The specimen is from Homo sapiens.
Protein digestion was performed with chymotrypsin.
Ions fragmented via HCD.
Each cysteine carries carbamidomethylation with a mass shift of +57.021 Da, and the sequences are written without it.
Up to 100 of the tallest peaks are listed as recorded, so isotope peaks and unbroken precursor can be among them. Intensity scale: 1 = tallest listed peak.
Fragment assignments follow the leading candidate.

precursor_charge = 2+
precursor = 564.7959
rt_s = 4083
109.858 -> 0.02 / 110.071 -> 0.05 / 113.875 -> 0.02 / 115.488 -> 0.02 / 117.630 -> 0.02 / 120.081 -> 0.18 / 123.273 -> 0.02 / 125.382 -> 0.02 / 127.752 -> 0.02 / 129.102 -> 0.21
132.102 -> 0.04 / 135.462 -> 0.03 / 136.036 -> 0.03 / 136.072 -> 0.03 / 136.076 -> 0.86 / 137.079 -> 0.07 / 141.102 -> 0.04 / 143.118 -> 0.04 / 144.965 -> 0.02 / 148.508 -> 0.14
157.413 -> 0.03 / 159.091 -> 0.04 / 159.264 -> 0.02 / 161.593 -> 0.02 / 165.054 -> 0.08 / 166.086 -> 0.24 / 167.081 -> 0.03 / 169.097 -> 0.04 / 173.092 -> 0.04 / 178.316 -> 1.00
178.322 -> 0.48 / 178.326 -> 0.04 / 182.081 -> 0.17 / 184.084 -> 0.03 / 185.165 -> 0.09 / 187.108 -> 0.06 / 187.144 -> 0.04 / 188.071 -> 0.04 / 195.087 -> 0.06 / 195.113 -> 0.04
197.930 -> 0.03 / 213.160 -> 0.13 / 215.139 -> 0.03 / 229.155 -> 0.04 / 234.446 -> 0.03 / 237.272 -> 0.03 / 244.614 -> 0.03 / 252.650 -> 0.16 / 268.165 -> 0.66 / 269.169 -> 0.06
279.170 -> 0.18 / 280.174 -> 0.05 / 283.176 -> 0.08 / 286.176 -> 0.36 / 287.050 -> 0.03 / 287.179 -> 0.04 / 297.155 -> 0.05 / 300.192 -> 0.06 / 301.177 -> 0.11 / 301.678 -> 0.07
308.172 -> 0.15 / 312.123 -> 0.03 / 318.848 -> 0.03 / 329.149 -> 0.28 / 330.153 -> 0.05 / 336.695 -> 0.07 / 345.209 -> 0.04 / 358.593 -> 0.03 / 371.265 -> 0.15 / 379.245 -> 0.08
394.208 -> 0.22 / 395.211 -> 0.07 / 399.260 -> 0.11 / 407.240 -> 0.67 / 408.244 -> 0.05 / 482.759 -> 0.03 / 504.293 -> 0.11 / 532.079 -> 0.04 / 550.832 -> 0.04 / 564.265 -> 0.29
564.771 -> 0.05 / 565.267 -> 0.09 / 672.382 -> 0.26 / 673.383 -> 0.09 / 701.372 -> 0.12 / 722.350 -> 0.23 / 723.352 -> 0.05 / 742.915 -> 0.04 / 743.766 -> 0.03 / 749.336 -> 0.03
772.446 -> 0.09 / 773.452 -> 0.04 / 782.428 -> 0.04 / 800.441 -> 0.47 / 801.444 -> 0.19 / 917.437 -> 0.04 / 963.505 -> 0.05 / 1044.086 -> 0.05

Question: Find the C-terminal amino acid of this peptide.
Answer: That is phenylalanine (F).

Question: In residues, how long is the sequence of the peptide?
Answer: Peptide length = 10 residues.

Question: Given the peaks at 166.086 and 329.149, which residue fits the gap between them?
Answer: Subtraction gives 163.063, which matches the residue mass of tyrosine (Y) (163.063).

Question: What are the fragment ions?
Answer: 166.086: y1, 329.149: y2, 722.350: y6, 195.087: b2, 308.172: b3, 407.240: b4, 504.293: b5, 252.650: b5++, 301.177: b6++, 672.382: b7, 336.695: b7++, 800.441: b8, 963.505: b9, 782.428: b8-H2O, 379.245: a4, 772.446: a8, 141.102: internal PA-CO, 169.097: internal PA, 185.165: internal LV-CO, 195.113: internal PP, 213.160: internal LV, 297.155: internal PAQ, 394.208: internal PPAQ, 110.071: Imm-H, 120.081: Imm-F, 136.076: Imm-Y, 137.079: Imm-Y isotope, 301.678: b6++ isotope, 330.153: y2 isotope, 395.211: internal PPAQ isotope, 408.244: b4 isotope, 673.383: b7 isotope, 723.352: y6 isotope, 773.452: a8 isotope, 801.444: b8 isotope

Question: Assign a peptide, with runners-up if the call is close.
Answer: HGLVPPAQYF (prob. 0.99)

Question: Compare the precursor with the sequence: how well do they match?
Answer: The calculated value is m/z 564.7955, and the resulting error is +0.8 ppm.

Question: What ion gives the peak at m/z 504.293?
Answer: You are looking at b5 at m/z 504.293, which corresponds to the first 5 residues (HGLVP), charge 1+.

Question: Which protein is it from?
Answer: IgGFc-binding protein (FCGBP, Q9Y6R7), residues 2280 to 2289.

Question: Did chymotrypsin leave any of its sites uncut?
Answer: Cleavage did not occur after L3 and Y9; the total is 2.